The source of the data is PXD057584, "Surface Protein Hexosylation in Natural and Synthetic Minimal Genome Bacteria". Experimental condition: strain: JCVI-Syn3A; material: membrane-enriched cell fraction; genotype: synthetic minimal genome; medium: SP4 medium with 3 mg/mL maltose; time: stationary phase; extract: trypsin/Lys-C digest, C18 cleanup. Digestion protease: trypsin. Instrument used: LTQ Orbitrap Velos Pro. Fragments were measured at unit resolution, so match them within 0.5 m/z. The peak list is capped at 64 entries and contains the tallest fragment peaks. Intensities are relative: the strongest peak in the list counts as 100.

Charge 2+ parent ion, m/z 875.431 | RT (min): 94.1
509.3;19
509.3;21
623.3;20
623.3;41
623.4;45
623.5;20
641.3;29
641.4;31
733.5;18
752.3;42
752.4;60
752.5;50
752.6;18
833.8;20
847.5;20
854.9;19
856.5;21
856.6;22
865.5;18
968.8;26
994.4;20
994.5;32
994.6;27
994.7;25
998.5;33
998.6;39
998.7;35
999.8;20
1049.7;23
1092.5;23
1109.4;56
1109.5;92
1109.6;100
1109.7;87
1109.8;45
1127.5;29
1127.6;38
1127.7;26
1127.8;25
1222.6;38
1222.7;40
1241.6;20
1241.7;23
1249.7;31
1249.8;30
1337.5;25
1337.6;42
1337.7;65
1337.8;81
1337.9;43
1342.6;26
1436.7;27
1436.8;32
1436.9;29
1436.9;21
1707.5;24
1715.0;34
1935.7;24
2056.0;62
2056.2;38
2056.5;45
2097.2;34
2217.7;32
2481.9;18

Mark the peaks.
509.3 y4
623.4 y5 +N
752.4 y6 +E
865.5 y7 +L
994.5 y8 +E
1109.6 y9 +D
1222.7 y10 +I
1337.8 y11 +D
1436.8 y12 +V
641.4 b6
998.6 b9 +DEL
1127.6 b10 +E
1241.7 b11 +N
1342.6 b12 +T
847.5 y7-H2O
1092.5 y9-NH3

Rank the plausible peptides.
* AEIVDIDELENTFNK | 99%

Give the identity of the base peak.
m/z 1109.6 is due to y9, that is, the last 9 residues (DELENTFNK), charge 1+.

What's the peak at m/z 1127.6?
m/z 1127.6 represents b10, namely the first 10 residues (AEIVDIDELE), charge 1+.

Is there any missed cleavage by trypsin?
None.

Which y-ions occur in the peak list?
y4, y5, y6, y7, y8, y9, y10, y11 and y12.